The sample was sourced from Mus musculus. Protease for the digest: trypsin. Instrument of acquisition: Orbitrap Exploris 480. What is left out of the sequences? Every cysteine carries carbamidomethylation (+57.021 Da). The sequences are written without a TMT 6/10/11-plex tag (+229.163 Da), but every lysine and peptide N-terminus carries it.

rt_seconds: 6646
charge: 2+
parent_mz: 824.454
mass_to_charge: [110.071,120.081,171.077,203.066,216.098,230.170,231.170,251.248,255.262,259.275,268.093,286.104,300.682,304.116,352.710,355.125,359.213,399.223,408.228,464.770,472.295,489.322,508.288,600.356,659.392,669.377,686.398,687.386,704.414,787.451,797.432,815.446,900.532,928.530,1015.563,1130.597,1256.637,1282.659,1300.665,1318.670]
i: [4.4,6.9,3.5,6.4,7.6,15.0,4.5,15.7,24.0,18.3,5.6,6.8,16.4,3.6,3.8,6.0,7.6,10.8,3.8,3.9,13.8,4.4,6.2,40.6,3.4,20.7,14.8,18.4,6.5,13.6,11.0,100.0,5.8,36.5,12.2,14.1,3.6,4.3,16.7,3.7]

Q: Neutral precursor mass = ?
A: That works out to 1646.893 Da: (m/z − 1.00728) × 2.

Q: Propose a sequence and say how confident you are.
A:
#1 ELQSQISDTSVVL	99%

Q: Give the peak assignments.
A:
ion	m/z
b5	815.446
b3	600.356
b6	928.530
b4-H2O	669.377
b4	687.386
b10-H2O	1300.665
tag ion	230.170
b8	1130.597
b2	472.295
a5	787.451
b7	1015.563
b5-H2O	797.432
b1	359.213
internal QS	216.098
internal SDT-H2O	286.104
internal SD	203.066
a6	900.532
y2	231.170
b10	1318.670
internal SDT	304.116
a4	659.392

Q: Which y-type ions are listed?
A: y2.

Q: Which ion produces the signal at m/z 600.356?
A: The peak at m/z 600.356 is assigned to b3, which represents the first 3 residues (ELQ), charge 1+.